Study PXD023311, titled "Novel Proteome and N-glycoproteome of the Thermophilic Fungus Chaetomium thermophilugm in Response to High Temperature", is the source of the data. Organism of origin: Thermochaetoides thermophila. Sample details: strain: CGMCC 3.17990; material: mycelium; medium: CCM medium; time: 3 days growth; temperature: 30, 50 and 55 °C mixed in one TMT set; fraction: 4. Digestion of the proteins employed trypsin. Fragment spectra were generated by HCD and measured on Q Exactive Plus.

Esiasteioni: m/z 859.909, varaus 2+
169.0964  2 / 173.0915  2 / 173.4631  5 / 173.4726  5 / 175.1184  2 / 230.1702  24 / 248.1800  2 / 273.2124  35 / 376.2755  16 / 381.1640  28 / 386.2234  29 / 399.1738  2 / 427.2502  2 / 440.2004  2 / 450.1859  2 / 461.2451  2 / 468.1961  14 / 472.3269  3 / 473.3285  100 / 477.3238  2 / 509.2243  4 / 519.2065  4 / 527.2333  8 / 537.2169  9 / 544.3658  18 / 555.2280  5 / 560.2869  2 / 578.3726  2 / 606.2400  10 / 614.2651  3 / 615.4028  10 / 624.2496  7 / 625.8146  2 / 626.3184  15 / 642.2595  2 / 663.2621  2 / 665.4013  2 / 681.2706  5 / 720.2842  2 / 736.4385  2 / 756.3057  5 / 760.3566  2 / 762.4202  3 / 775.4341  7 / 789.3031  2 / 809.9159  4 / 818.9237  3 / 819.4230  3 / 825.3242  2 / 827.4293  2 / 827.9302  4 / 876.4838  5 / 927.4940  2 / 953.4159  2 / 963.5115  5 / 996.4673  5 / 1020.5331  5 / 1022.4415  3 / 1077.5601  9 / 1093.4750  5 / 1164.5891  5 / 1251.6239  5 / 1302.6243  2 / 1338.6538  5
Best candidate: (tmt)-C(triox)SSSGGSTC(cam)AAPK(tmt)
Estimated probability: 90%
Competing matches: nothing close
Elemental formula: C61[13C]8H117N17[15N]2O27S2
Calculated mass: 1717.8017 Da
Matched intensity: 66%
Protein match: SH3b domain-containing protein (CTHT_0004310, G0RZV2)
Annotation:
mz,ion
169.0964,internal AP
230.1702,intact tag
376.2755,y1
381.1640,b1
440.2004,a2
450.1859,b2-H2O
468.1961,b2
473.3285,y2
527.2333,a3
537.2169,b3-H2O
544.3658,y3
555.2280,b3
614.2651,a4
615.4028,y4
624.2496,b4-H2O
626.3184,y11²⁺
642.2595,b4
681.2706,b5-H2O
756.3057,b6
775.4341,y5
825.3242,b7-H2O
876.4838,y6
963.5115,y7
1020.5331,y8
1077.5601,y9
1164.5891,y10
1251.6239,y11
1338.6538,y12